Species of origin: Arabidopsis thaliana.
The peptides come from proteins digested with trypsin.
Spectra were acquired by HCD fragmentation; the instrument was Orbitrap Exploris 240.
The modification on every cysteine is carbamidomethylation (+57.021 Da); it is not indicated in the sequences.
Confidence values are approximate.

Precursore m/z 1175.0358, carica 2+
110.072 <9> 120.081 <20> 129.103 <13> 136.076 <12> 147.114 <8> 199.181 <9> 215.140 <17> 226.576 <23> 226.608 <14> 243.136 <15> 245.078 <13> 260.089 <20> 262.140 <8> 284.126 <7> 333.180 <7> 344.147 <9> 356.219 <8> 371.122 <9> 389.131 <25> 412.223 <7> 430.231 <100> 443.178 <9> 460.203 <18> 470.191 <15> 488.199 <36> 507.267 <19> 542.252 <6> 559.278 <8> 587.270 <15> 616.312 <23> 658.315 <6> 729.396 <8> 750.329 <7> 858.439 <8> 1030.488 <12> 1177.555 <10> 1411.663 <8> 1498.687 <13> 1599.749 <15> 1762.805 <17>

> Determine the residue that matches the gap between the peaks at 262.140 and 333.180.
The distance between the peaks is 71.040, which fits the residue mass of alanine (A), 71.037.

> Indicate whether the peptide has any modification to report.
Yes, deamidation on Q4.

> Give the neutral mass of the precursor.
Result 2348.057 Da; calc: (m/z − 1.00728) × 2.

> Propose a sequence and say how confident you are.
SGDQ[+0.9840]VVYTSSFFGDELWPADK, firm, 99%

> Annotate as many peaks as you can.
147.114: y1; 262.140: y2; 333.180: y3; 430.231: y4; 616.312: y5; 729.396: y6; 858.439: y7; 1030.488: y9; 1177.555: y10; 1411.663: y12; 1498.687: y13; 1599.749: y14; 1762.805: y15; 260.089: b3; 389.131: b4; 488.199: b5; 587.270: b6; 750.329: b7; 129.103: y1-H2O; 412.223: y4-H2O; 371.122: b4-H2O; 470.191: b5-H2O; 460.203: a5; 559.278: a6; 215.140: internal EL-CO; 243.136: internal EL; 245.078: internal DQ[+0.9840]; 284.126: internal PAD; 344.147: internal DQ[+0.9840]V; 120.081: imm(F); 136.076: imm(Y)

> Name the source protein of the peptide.
Rubredoxin family protein (AN1_LOCUS22495, A0A5S9Y595), residues 124 to 144; number of other genes with the same peptide: 2.

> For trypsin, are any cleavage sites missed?
No, none.

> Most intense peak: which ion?
m/z 430.231, ion y4, the last 4 residues (PADK), charge 1+.

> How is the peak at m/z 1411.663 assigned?
The peak at m/z 1411.663 is the ion y12, which here means the last 12 residues (SFFGDELWPADK), charge 1+.